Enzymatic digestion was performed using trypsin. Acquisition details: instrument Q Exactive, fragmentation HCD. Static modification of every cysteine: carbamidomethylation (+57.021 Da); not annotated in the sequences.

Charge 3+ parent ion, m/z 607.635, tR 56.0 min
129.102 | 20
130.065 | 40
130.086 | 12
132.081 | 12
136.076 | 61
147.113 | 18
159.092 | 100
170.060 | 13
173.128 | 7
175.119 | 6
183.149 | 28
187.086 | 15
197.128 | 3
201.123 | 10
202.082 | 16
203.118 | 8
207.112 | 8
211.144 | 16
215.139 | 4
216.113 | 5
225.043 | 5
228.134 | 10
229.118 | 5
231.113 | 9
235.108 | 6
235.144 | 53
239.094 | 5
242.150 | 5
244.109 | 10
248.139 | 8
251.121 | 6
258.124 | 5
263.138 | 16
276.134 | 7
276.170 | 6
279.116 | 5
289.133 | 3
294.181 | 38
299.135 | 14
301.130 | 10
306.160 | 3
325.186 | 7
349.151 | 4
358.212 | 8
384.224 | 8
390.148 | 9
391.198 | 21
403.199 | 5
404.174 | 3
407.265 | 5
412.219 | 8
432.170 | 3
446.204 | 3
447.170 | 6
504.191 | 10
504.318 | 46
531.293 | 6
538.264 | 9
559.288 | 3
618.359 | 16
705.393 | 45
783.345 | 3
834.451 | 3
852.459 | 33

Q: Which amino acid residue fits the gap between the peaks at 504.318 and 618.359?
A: Taking the difference yields 114.041, in agreement with asparagine (N), residue mass 114.043.

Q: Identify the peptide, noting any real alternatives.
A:
  YVQFMGGWFSNPIFK, near certain, 99%

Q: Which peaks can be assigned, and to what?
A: [(147.113, "y(1)"), (294.181, "y(2)"), (407.265, "y(3)"), (504.318, "y(4)"), (618.359, "y(5)"), (705.393, "y(6)"), (852.459, "y(7)"), (263.138, "b(2)"), (391.198, "b(3)"), (538.264, "b(4)"), (783.345, "b(7)"), (129.102, "y(1)-H2O"), (130.086, "y(1)-NH3"), (276.170, "y(2)-H2O"), (834.451, "y(7)-H2O"), (235.144, "a(2)"), (183.149, "PI-CO internal"), (202.082, "SN internal"), (207.112, "FS-CO internal"), (211.144, "PI internal"), (216.113, "GW-CO internal"), (228.134, "VQ internal"), (235.108, "FS internal"), (244.109, "GW internal"), (248.139, "QF-CO internal"), (251.121, "FM-CO internal"), (276.134, "QF internal"), (279.116, "FM internal"), (299.135, "SNP internal"), (301.130, "GGW internal"), (325.186, "NPI internal"), (349.151, "FSN internal"), (358.212, "PIF internal"), (412.219, "SNPI internal"), (432.170, "MGGW internal"), (446.204, "FSNP internal"), (136.076, "Imm-Y"), (159.092, "Imm-W")]

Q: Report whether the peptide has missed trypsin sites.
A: Missed cleavages: none.

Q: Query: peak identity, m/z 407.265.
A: The identity of the m/z 407.265 peak is y(3): the last 3 residues (IFK), charge 1+.